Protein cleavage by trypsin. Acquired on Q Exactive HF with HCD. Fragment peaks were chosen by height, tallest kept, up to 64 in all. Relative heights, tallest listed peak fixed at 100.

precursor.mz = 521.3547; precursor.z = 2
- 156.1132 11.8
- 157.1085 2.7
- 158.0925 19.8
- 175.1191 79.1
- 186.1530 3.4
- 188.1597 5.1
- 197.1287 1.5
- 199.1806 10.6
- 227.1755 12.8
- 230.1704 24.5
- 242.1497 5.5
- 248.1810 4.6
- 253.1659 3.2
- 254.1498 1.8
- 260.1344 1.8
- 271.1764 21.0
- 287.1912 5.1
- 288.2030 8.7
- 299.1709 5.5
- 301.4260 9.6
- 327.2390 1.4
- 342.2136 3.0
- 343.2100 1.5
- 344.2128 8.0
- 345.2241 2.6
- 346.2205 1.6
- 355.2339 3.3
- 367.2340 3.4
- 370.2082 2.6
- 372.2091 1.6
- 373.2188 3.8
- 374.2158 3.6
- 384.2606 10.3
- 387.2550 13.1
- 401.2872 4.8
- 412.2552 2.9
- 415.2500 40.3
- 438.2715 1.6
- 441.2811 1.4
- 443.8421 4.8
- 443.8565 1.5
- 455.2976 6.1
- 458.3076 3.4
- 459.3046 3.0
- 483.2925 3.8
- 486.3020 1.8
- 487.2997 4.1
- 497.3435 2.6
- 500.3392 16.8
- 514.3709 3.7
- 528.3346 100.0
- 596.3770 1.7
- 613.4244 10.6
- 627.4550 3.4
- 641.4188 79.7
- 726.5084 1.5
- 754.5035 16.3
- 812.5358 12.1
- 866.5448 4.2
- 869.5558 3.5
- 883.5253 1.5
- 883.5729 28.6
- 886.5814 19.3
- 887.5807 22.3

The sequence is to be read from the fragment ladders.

With a charge of 2+, the precursor at m/z 521.3547 amounts to 1040.695 Da as a neutral molecule.

The y ions, taken from the C-terminus, build up from water plus a proton (19.018):
y1 175.1191: +156.1013 = R
y2 288.2030: +113.0839 = L/I
y3 401.2872: +113.0842 = L/I
y4 514.3709: +113.0837 = L/I
y5 627.4550: +113.0841 = L/I
Whole peptide (MH+) minus the last y ion: 414.25 = perhaps A + N, or G + Q, after taking off the terminal +229.16 (order unknown)

Reading the b ions from the N-terminus, with a proton (1.007) as the start:
b1 287.1912: +286.1839 = G with the terminal +229.16
b2 344.2128: +57.0216 = G
b3 415.2500: +71.0372 = A
b4 528.3346: +113.0846 = L/I
b5 641.4188: +113.0842 = L/I
b6 754.5035: +113.0847 = L/I
MH+ minus water minus the last b ion: 269.19 = perhaps L/I + R (order unknown)

Answer: the peptide is (tmt)-GGALLLLR, with calculated mass 1040.691 Da. Caveat: nothing in these steps tells L from I.

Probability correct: 99%
Peaks accounted for: b4 at 528.3346, b5 at 641.4188, y1 at 175.1191, b3 at 415.2500, tag ion at 230.1704, y2-17 at 271.1764, y1-17 at 158.0925, a4 at 500.3392, b6 at 754.5035, a3 at 387.2550, internal LL at 227.1755, internal LL-28 at 199.1806, a5 at 613.4244, y3-17 at 384.2606, y2 at 288.2030, b2 at 344.2128, internal GAL at 242.1497, b1 at 287.1912, y3 at 401.2872, y4 at 514.3709, y5 at 627.4550, internal GALL at 355.2339, y1-18 at 157.1085, y4-17 at 497.3435, a6 at 726.5084